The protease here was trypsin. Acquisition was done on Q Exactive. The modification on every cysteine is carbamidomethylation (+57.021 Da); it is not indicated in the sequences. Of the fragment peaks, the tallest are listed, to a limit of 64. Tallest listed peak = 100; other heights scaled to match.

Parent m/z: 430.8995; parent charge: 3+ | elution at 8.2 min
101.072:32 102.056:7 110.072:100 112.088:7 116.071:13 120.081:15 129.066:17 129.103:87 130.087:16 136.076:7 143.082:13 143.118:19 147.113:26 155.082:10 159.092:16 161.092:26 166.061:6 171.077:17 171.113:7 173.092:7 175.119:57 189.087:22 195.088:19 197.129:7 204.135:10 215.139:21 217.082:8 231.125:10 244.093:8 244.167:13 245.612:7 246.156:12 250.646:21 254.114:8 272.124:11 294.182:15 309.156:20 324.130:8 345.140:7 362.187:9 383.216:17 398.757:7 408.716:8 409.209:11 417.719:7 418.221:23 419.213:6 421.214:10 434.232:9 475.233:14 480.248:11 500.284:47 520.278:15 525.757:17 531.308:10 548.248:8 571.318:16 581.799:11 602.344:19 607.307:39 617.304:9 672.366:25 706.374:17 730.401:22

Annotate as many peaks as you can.
175.119 (y1 +R) | 418.221 (y3 +WG) | 531.308 (y4 +L) | 602.344 (y5 +A) | 730.401 (y7 +GA) | 434.232 (y8++ +H) | 581.799 (y11++ +HGT) | 110.072 (immonium H) | 112.088 (immonium R-NH3) | 159.092 (immonium W)

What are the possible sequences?
KHGTHGAALWGR
Estimated probability: 0.99

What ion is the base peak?
m/z 110.072 is identified as immonium H, representing the immonium ion of histidine.

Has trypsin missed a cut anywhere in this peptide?
The number of missed sites is 1: after K1.